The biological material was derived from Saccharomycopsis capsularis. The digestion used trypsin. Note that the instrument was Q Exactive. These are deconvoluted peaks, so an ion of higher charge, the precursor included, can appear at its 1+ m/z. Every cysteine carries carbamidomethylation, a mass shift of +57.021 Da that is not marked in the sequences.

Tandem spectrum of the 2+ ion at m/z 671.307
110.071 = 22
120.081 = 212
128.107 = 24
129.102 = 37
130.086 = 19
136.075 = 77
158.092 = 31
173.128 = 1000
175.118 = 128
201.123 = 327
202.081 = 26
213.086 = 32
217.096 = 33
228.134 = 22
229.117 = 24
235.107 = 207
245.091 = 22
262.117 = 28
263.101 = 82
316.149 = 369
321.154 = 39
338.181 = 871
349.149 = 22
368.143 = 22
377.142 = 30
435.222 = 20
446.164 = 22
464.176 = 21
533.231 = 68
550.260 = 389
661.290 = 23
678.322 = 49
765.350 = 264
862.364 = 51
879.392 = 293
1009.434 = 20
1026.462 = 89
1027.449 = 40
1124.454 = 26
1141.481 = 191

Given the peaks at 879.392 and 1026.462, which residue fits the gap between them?
Measured gap 147.070 versus residue mass 147.068: a match to phenylalanine (F).

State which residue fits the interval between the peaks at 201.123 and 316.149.
Observed difference: 115.026. Matching residue: aspartate (D). Residue mass: 115.027.

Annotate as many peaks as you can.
{"y1": 175.118, "y2": 338.181, "y4": 550.260, "y5": 678.322, "y6": 765.350, "y7": 879.392, "y8": 1026.462, "y9": 1141.481, "b2": 201.123, "b3": 316.149, "y1-NH3": 158.092, "y2-NH3": 321.154, "y4-NH3": 533.231, "y5-NH3": 661.290, "y7-NH3": 862.364, "y8-NH3": 1009.434, "y9-NH3": 1124.454, "a2": 173.128, "internal NS": 202.081, "internal PD": 213.086, "internal LD": 229.117, "internal DF-CO": 235.107, "internal FN": 262.117, "internal DF": 263.101, "internal FNS": 349.149, "internal DFN": 377.142, "internal DFNS": 464.176, "immonium F": 120.081, "immonium Y": 136.075}

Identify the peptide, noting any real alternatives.
SLDFNSQPDYR
ID confidence: secure, 99%
Next best: none

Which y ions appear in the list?
y1, y2, y4, y5, y6, y7, y8 and y9.